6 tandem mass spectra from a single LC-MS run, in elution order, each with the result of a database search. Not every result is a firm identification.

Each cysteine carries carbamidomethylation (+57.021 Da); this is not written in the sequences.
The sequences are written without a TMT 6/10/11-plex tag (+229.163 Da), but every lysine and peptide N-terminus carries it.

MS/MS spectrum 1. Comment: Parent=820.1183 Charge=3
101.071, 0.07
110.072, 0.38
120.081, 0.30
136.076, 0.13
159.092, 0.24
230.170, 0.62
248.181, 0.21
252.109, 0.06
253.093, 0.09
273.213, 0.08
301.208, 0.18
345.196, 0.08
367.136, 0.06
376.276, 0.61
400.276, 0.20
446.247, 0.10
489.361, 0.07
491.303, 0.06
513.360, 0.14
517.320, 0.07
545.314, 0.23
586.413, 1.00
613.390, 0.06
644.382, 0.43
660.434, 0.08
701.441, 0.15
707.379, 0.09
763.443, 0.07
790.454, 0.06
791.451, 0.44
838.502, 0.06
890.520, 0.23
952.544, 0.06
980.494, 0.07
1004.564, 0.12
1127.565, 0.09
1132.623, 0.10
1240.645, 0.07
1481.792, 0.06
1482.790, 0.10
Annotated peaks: 376.276 y1 | 489.361 y2 | 586.413 y3 | 701.441 y4 | 838.502 y5 | 952.544 y6 | 345.196 b1 | 446.247 b2 | 545.314 b3 | 644.382 b4 | 791.451 b5 | 890.520 b6 | 1004.564 b7 | 1132.623 b8 | 517.320 a3 | 252.109 int. NH | 253.093 int. HD | 367.136 int. NHD | 101.071 Q immonium | 110.072 H immonium | 120.081 F immonium | 159.092 W immonium | 230.170 tag ion
Potential peptides:
1. DTVVFVNQWSVNHDPLK at M+2 99%
Explained intensity: 76%; Bonds covered: 14 of 16

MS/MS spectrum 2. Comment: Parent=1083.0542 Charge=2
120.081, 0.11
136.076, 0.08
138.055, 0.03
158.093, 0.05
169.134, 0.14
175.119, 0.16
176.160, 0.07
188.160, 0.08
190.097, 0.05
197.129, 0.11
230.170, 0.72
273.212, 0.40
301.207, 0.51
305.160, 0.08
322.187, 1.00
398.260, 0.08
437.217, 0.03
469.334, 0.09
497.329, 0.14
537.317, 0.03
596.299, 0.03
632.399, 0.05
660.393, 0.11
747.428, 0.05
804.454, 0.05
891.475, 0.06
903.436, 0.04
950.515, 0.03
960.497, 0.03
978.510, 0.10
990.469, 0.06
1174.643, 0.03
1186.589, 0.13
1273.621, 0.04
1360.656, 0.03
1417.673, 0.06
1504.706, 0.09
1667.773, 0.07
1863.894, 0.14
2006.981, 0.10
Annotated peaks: 175.119 y1 | 322.187 y2 | 437.217 y3 | 903.436 y7 | 990.469 y8 | 1186.589 y10 | 1273.621 y11 | 1360.656 y12 | 1417.673 y13 | 1504.706 y14 | 1667.773 y15 | 1863.894 y17 | 301.207 b1 | 398.260 b2 | 497.329 b3 | 660.393 b4 | 747.428 b5 | 891.475 b7 | 978.510 b8 | 158.093 y1-NH3 | 305.160 y2-NH3 | 960.497 b8-H2O | 273.212 a1 | 469.334 a3 | 632.399 a4 | 950.515 a8 | 169.134 int. PV-CO | 197.129 int. PV | 120.081 F immonium | 136.076 Y immonium | 230.170 tag ion
Potential peptides:
1. APVYSGSSPVSGYFVDFR at M+1 99%
Explained intensity: 91%; Bonds covered: 13 of 17

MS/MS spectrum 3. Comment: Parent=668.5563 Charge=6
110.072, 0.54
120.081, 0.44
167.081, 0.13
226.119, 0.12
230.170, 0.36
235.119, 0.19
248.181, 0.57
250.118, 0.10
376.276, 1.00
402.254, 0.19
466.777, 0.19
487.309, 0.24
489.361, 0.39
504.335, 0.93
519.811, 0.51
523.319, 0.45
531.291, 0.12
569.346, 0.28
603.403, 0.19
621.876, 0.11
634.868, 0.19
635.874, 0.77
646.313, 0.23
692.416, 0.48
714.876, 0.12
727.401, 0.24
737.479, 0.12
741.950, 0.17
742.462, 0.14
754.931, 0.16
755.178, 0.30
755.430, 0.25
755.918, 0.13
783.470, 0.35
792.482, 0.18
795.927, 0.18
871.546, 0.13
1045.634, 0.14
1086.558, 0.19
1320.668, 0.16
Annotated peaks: 376.276 y1 | 504.335 y2 | 603.403 y3 | 402.254 b3++ | 466.777 b4++ | 1045.634 b5 | 523.319 b5++ | 635.874 b7++ | 692.416 b8++ | 741.950 b9++ | 792.482 b10++ | 487.309 y2-NH3 | 783.470 b10-H2O++ | 226.119 int. PQ | 235.119 int. PH | 110.072 H immonium | 230.170 tag ion
Potential peptides:
1. KTDELPQLVTLPHPNLHGPEILDVPSTVQK at M+3 85%
Explained intensity: 56%; Bonds covered: 10 of 29

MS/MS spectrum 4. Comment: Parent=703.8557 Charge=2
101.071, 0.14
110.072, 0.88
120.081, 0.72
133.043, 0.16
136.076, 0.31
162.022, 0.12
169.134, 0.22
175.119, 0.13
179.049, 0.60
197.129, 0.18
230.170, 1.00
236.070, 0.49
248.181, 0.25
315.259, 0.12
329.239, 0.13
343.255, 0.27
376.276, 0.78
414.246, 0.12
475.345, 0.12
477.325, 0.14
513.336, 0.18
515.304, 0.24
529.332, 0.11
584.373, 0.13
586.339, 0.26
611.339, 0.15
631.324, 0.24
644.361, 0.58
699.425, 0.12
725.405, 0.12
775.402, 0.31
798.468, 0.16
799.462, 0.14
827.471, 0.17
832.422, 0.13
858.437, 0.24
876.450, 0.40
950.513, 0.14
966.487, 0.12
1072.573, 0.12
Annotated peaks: 179.049 y1 | 236.070 y2 | 343.255 b1 | 529.332 b2 | 644.361 b3 | 775.402 b4 | 876.450 b5 | 1072.573 b7 | 858.437 b5-H2O | 315.259 a1 | 133.043 C(cam) immonium | 230.170 tag ion
Potential peptides:
1. IWDMTPVVGC 99%
Explained intensity: 40%; Bonds covered: 8 of 9

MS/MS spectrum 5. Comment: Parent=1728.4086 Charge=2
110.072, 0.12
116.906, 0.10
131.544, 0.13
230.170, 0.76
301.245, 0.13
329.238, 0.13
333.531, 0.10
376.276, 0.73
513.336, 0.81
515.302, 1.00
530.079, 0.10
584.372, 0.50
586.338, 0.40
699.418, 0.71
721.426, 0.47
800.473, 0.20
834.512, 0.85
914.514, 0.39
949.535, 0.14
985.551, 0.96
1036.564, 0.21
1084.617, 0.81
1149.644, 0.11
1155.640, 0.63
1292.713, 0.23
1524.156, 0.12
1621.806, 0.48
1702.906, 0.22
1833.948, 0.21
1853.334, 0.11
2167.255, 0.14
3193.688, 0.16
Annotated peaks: 376.276 y1 | 513.336 y2 | 584.372 y3 | 721.426 y4 | 834.512 y5 | 949.535 y6 | 1036.564 y7 | 1149.644 y8 | 1833.948 y15 | 329.238 b1 | 515.302 b3 | 586.338 b4 | 699.418 b5 | 800.473 b6 | 914.514 b7 | 985.551 b8 | 1084.617 b9 | 1155.640 b10 | 1292.713 b11 | 301.245 a1 | 110.072 H immonium | 230.170 tag ion
Potential peptides:
1. VADALTNAVAHVDDMPNALSALSDLHAHK at M+1 80%
2. VADALTNAVAHVDDMPN[Deamidated]ALSALSDLHAHK 15%
Deamidation and a 13C precursor both add about 1 Da.

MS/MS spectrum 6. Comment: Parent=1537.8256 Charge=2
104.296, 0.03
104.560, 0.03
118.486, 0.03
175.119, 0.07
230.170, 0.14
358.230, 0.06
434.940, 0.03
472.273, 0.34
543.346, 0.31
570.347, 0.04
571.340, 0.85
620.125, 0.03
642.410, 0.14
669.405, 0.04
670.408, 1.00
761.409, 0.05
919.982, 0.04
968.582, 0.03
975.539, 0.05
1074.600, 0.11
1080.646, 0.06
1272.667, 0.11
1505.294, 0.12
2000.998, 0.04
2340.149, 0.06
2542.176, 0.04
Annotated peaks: 175.119 y1 | 761.409 y7 | 975.539 y9 | 1074.600 y10 | 358.230 b1 | 472.273 b2 | 571.340 b3 | 670.408 b4 | 1080.646 b8 | 543.346 a3 | 642.410 a4 | 230.170 tag ion
Potential peptides:
1. QNVVPTVLALGSDVDM[Oxidation]DVLTTLSLGDR at M+1 80%
2. QNVVP[Oxidation]TVLALGSDVDMDVLTTLSLGDR at M+1 10%
The doubt is over which residue is modified.

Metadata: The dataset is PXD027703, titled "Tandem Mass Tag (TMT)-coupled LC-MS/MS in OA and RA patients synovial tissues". Biological source: Homo sapiens. Quantitative proteomics comparing synovial tissue from rheumatoid arthritis and osteoarthritis patients undergoing joint replacement. Patient samples were pooled into three groups per disease, TMT-labelled, combined into one multiplex and fractionated by high pH reversed phase; each run is one fraction of the mixed sample. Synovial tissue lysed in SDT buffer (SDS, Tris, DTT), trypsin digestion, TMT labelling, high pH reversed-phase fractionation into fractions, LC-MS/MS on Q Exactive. Sample details: run type: fraction series; material: synovial tissue; mixed groups: rheumatoid arthritis pools and osteoarthritis pools; extract: high pH reversed-phase peptide fraction. Proteins were digested with trypsin. Note that the data were acquired on Q Exactive with HCD fragmentation.